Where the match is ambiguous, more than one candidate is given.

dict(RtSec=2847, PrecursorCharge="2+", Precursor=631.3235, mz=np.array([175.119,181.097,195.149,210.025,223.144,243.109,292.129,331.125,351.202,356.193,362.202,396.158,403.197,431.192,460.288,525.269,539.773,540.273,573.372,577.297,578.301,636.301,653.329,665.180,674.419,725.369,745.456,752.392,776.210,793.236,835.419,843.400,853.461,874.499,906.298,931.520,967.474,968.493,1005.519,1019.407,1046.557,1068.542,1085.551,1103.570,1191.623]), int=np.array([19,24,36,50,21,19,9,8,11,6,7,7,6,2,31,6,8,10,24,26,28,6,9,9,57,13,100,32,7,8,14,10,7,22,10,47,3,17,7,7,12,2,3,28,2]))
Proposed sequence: ASGN[+0.9840]GEATLSVVR
Certainty: very strong, 99%
Formula: C51H88N16O21 | Calculated monoisotopic mass: 1260.6310 Da | Mass error: +1.2 ppm | Bond coverage: 9 of 12 | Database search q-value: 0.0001 | Stretches of unproven order: A1-S2, S10-V12
Marked peaks: 175.12: y(1)+, 331.13: b(4)+, 460.29: y(4)+, 573.37: y(5)+, 674.42: y(6)+, 745.46: y(7)+, 874.50: y(8)+, 931.52: y(9)+, 1046.56: y(10)+, 1085.55: y(11)-H2O+, 1103.57: y(11)+

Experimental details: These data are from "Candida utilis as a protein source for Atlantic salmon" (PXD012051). The sample comes from Salmo salar. Sample details: material: blood plasma. The sample was digested using trypsin. Acquisition instrument: Q Exactive.